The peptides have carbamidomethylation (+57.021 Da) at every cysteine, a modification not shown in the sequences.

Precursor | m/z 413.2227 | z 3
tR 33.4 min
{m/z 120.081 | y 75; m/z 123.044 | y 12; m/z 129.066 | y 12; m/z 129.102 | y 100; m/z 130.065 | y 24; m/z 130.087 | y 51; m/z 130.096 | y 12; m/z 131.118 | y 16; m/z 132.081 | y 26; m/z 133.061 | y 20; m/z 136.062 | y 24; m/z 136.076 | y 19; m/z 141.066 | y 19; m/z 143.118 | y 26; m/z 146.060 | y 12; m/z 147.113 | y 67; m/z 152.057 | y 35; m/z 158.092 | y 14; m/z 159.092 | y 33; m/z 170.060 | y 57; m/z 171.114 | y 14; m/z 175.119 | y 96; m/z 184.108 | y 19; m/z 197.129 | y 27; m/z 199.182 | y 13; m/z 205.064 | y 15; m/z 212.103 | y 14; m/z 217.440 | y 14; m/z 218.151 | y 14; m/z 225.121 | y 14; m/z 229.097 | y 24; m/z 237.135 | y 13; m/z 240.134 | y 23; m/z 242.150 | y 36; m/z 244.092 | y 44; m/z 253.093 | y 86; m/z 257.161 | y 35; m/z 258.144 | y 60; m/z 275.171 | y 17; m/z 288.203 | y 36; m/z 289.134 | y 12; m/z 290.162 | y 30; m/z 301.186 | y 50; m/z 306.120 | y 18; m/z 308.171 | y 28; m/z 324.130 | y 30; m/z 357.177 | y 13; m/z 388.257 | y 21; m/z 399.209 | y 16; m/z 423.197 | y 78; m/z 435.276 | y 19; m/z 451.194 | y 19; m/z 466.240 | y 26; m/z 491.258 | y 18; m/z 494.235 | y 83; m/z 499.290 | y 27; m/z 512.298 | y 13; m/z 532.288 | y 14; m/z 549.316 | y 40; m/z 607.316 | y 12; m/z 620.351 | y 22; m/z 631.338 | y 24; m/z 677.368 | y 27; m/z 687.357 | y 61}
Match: AVHDALDQLQK (prob. 99%)
PTMs: none; Formula: C53H88N16O18; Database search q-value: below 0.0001; Protein: Glutamate decarboxylase (gadB, B4EWN7); Organism: Proteus mirabilis
Fragment annotation:
129.102	y1-H2O
130.087	y1-NH3
143.118	a2
147.113	y1
171.114	b2
212.103	b4++
257.161	y2-H2O
258.144	y2-NH3
275.171	y2
290.162	b3-H2O
308.171	b3
324.130	int(HDA)
357.177	int(LDQ)
388.257	y3
423.197	b4
466.240	a5
494.235	b5
499.290	y4-NH3
607.316	b6
631.338	y5

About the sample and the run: Species in the dataset: Candida albicans and Proteus mirabilis HI4320. Sample conditions: strain: HI4320; medium: KBM cell culture medium; treatment: none (unconditioned medium); time: 5 h. The protease used was trypsin. Mass spectrometer used: Q Exactive HF.